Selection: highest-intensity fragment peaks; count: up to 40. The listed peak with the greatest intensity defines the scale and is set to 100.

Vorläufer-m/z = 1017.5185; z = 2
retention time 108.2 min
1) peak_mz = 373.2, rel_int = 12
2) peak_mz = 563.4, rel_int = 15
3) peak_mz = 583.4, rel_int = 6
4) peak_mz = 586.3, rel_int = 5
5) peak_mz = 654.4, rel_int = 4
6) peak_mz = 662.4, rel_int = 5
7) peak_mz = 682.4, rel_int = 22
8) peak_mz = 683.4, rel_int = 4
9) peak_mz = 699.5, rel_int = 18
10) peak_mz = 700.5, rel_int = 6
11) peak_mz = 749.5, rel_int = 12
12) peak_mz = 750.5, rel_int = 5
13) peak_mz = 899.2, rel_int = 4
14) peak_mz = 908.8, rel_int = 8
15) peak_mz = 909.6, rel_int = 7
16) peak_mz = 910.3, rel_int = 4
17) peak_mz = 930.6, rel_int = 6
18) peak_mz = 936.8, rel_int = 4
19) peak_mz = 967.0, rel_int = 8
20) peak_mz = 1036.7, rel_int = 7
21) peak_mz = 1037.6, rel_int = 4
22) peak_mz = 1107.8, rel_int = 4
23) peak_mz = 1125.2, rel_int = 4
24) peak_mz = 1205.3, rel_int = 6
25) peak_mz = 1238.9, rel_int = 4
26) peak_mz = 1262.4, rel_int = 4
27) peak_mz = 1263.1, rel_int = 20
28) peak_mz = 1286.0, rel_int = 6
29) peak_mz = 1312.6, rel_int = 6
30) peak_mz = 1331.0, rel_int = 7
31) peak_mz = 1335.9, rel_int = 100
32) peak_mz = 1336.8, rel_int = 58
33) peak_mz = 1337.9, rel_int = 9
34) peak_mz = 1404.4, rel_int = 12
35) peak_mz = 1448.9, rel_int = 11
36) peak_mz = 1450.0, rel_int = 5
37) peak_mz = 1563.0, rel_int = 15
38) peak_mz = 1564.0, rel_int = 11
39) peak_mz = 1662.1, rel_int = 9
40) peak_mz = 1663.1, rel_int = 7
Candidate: C(cam)LVVNLPSDSSLSVTWTR - 99%
Intensity explained: 74% | Backbone bonds with an ion: 9 of 17 | Order not fixed by the main ion series: C1-V3, S8-D9, S10-L12, T15-R18
Fragment ions:
1) peak_mz = 373.2, rel_int = 12, id = b3
2) peak_mz = 563.4, rel_int = 15, id = y4
3) peak_mz = 583.4, rel_int = 6, id = n/a
4) peak_mz = 586.3, rel_int = 5, id = b5
5) peak_mz = 654.4, rel_int = 4, id = n/a
6) peak_mz = 662.4, rel_int = 5, id = y5
7) peak_mz = 682.4, rel_int = 22, id = b6-NH3
8) peak_mz = 683.4, rel_int = 4, id = b6-NH3 isotope
9) peak_mz = 699.5, rel_int = 18, id = b6
10) peak_mz = 700.5, rel_int = 6, id = b6 isotope
11) peak_mz = 749.5, rel_int = 12, id = y6
12) peak_mz = 750.5, rel_int = 5, id = y6 isotope
13) peak_mz = 899.2, rel_int = 4, id = n/a
14) peak_mz = 908.8, rel_int = 8, id = n/a
15) peak_mz = 909.6, rel_int = 7, id = n/a
16) peak_mz = 910.3, rel_int = 4, id = n/a
17) peak_mz = 930.6, rel_int = 6, id = n/a
18) peak_mz = 936.8, rel_int = 4, id = n/a
19) peak_mz = 967.0, rel_int = 8, id = n/a
20) peak_mz = 1036.7, rel_int = 7, id = y9
21) peak_mz = 1037.6, rel_int = 4, id = y9 isotope
22) peak_mz = 1107.8, rel_int = 4, id = n/a
23) peak_mz = 1125.2, rel_int = 4, id = n/a
24) peak_mz = 1205.3, rel_int = 6, id = n/a
25) peak_mz = 1238.9, rel_int = 4, id = y11
26) peak_mz = 1262.4, rel_int = 4, id = n/a
27) peak_mz = 1263.1, rel_int = 20, id = n/a
28) peak_mz = 1286.0, rel_int = 6, id = b12
29) peak_mz = 1312.6, rel_int = 6, id = n/a
30) peak_mz = 1331.0, rel_int = 7, id = n/a
31) peak_mz = 1335.9, rel_int = 100, id = y12
32) peak_mz = 1336.8, rel_int = 58, id = y12 isotope
33) peak_mz = 1337.9, rel_int = 9, id = n/a
34) peak_mz = 1404.4, rel_int = 12, id = n/a
35) peak_mz = 1448.9, rel_int = 11, id = y13
36) peak_mz = 1450.0, rel_int = 5, id = y13 isotope
37) peak_mz = 1563.0, rel_int = 15, id = y14
38) peak_mz = 1564.0, rel_int = 11, id = y14 isotope
39) peak_mz = 1662.1, rel_int = 9, id = y15
40) peak_mz = 1663.1, rel_int = 7, id = y15 isotope

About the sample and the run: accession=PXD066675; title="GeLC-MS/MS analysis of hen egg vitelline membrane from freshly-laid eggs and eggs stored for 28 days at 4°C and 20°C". The sample analysed here came from Gallus gallus. The sample: strain: Lohmann Tradition laying hens; material: egg vitelline membrane; time: 28 days storage; treatment: storage at 20 °C. The proteins had been digested by trypsin. Acquired on LTQ Orbitrap Velos. Expect fragment mass errors of up to 0.5 m/z.